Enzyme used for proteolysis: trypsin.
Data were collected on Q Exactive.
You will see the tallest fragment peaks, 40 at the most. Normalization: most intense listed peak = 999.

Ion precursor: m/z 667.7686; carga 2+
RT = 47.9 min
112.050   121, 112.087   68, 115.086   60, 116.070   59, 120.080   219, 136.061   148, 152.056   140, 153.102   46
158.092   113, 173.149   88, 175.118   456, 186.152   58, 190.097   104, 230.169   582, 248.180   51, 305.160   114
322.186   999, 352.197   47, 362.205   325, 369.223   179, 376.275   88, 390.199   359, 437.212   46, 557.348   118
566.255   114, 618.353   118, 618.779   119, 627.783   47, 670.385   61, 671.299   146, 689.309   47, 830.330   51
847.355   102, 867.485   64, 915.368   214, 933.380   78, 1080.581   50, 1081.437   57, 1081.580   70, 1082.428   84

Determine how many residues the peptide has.
8 residues long.

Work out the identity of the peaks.
175.12 is y1 +R, 322.19 is y2 +F, 437.21 is y3 +D, 566.26 is y4 +E, 390.20 is b1 +(tmt)-C(cam), 158.09 is y1-NH3, 305.16 is y2-NH3, 847.36 is y7-H3PO4, 671.30 is b4-H3PO4, 915.37 is b6-H3PO4, 362.21 is a1, 618.78 is p-H3PO4^2, 112.09 is imm R-NH3, 120.08 is imm F, 230.17 is whole tag

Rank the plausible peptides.
1. (tmt)-C(cam)PS(ph)DEDFR: 99%

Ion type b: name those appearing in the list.
b1.

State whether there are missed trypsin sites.
No site was missed.